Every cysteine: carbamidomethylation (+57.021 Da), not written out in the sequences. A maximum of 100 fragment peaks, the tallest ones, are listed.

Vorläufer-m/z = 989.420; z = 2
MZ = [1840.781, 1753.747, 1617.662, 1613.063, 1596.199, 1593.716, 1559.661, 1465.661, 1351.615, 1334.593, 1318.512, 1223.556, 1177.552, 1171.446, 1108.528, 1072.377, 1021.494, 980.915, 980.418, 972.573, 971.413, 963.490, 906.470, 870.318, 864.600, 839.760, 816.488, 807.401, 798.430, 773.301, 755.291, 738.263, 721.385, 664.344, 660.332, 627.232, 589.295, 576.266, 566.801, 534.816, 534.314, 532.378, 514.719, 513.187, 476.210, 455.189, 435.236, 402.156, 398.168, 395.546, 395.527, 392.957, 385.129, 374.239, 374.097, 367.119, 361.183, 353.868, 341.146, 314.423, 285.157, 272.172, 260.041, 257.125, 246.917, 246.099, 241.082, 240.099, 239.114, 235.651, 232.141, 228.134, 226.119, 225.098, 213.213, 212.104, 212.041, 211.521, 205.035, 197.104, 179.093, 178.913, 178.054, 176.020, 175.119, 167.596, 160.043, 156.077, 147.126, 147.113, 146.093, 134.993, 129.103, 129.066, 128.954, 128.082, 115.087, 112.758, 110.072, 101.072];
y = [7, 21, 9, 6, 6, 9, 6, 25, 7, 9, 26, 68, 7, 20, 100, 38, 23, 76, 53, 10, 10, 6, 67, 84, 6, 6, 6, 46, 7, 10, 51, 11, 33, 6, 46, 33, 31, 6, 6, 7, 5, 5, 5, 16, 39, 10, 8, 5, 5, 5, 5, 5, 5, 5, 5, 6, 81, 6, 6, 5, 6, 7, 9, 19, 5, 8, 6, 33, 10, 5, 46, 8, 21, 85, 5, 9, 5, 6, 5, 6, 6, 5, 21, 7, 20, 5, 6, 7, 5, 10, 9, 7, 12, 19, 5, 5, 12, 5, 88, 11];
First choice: HSCQNQN(deam)SDVFALDEGR (confident)
Modifications: deamidation on N7
Formula: C79H120N26O32S
Monoisotopic mass: 1976.8283 Da
Explained intensity: 70%
Backbone bonds with an ion: 16 of 16
Source protein: Zinc finger and BTB domain-containing protein 2 (ZBTB2, Q8N680)
Residues: 466-482
Neutral mass: 1976.825 Da
Order not fixed by the main ion series: none
Peaks accounted for: 1108.528: y10; 110.072: immonium H; 225.098: b2; 870.318: b7; 361.183: y3; 980.915: precursor-NH3^2; 1223.556: y11; 906.470: y8; 980.418: precursor-H2O^2; 755.291: b6; 232.141: y2; 660.332: y6; 807.401: y7; 476.210: y4; 1072.377: b9; 627.232: b5; 589.295: y5; 1318.512: b11; 1465.661: y13; 1021.494: y9; 1753.747: y15; 175.119: y1; 1171.446: b10; 513.187: b4; 101.072: immonium Q; 738.263: b6-NH3; 1334.593: y12-NH3; 1617.662: b14; 1593.716: y14; 1840.781: y16; 1351.615: y12; 367.119: b3-H2O; 197.104: a2; 385.129: b3

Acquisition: This one is from Homo sapiens. Conditions of this sample: strain: U2OS; material: cells; method: Q Exactive HF. The sample was digested using trypsin. The method of fragmentation was HCD.